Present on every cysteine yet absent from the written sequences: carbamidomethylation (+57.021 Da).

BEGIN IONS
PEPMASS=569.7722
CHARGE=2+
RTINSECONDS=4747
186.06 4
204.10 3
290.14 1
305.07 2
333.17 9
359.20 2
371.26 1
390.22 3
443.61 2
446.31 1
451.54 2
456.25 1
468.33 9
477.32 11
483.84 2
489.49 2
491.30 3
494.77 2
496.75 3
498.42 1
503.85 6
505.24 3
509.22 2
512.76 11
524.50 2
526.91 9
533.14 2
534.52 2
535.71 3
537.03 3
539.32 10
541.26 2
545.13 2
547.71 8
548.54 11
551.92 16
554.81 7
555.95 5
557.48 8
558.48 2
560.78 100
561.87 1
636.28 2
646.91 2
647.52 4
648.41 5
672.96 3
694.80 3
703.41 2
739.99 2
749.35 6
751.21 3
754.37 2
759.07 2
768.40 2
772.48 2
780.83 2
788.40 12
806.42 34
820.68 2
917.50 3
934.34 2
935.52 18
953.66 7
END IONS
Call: [Carbamyl]-AAFGTDSLEGK
ID confidence: very likely, 85%
Molecular formula: C48H75N13O19; Calculated monoisotopic mass: 1137.5302 Da; Error: -0.3 ppm; Intensity explained: 57%; Backbone bonds with an ion: 7 of 10; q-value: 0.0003; Protein's organism: Bacillus subtilis; Order not fixed by the main ion series: D6-S7, L8-E9, G10-K11
Peak identities:
ion	m/z
y_2	204.10
y_4	446.31
y_6	648.41
y_7	749.35
y_8	806.42
y_9 2+	477.32
y_10 2+	512.76
b_4	390.22
b_5	491.30
y_9-H2O 2+	468.33
b_9-H2O	917.50
y_3 or b_3	333.17
b_8-H2O or y_8-H2O	788.40
b_9 or y_9-H2O	935.52
parent-H2O 2+	560.78

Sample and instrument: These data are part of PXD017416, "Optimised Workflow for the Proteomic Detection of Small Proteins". Origin (species): Bacillus subtilis subsp. subtilis str. 168. Recorded for this sample: strain: 168 trp+; material: cells; extract: Lys-C digest; method: LTQ Orbitrap Elite, CID. Fragmented by CID. Fragment masses are of low resolution, good to about 0.5 m/z.